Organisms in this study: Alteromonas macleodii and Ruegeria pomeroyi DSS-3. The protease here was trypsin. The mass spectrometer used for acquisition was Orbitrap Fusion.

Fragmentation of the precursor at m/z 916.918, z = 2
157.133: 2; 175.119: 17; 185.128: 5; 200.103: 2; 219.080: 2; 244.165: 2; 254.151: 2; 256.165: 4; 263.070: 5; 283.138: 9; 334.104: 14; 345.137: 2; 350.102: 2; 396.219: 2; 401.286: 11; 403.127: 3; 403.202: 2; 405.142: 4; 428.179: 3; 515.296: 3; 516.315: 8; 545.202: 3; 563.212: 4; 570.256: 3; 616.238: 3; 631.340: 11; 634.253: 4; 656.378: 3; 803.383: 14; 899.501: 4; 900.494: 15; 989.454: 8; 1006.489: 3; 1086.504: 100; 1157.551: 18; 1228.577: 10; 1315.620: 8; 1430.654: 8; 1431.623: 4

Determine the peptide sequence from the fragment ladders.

For precursor m/z 916.918 and charge 2+: neutral mass 1831.821 Da.

Take water plus a proton (19.018) as the start and read the y series from the C-terminus:
y1 175.119: +156.101 = R
y3 401.286: +226.167 = a mass that would fit L/I + L/I
y4 516.315: +115.029 = D
y5 631.340: +115.025 = D
y7 803.383: +172.043 = a mass that would fit D + G
y 989.454: +186.071 = a mass that would fit W, or A + D, or E + G
y 1086.504: +97.050 = P
y 1157.551: +71.047 = A
y 1228.577: +71.026 = A
y 1315.620: +87.043 = S
y 1430.654: +115.034 = D
End of the y ladder to MH+: 402.17 = a gap, left open

Stepping through the b ions from the N-terminus, beginning from a proton (1.007):
b2 185.128: +184.121 = a mass that would fit A + L/I
b3 256.165: +71.037 = A
b4 403.202: +147.037 = M(+15.99)

Combined: [gap 184.121]AM[Oxidation]DSAAP[gap 186.071][gap 172.043]DD[gap 226.167]R. These steps give only the mass of each gap.

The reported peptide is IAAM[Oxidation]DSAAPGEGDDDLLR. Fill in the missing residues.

184.121: IA, 184.121 by calculation
186.071: GE, 186.064 by calculation
172.043: GD, 172.048 by calculation
226.167: LL, 226.168 by calculation
Total: 1831.826 Da calculated, 1831.821 Da from the precursor.

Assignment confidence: 0.99
Annotated peaks: 157.133 -> a2; 175.119 -> y1; 185.128 -> b2; 219.080 -> internal AM[Oxidation]; 256.165 -> b3; 263.070 -> internal M[Oxidation]D; 334.104 -> internal AM[Oxidation]D; 345.137 -> internal DSAA; 350.102 -> internal M[Oxidation]DS; 401.286 -> y3; 403.202 -> b4; 405.142 -> internal AAM[Oxidation]D; 516.315 -> y4; 631.340 -> y5; 803.383 -> y7; 989.454 -> y9; 1086.504 -> y10; 1157.551 -> y11; 1228.577 -> y12; 1315.620 -> y13; 1430.654 -> y14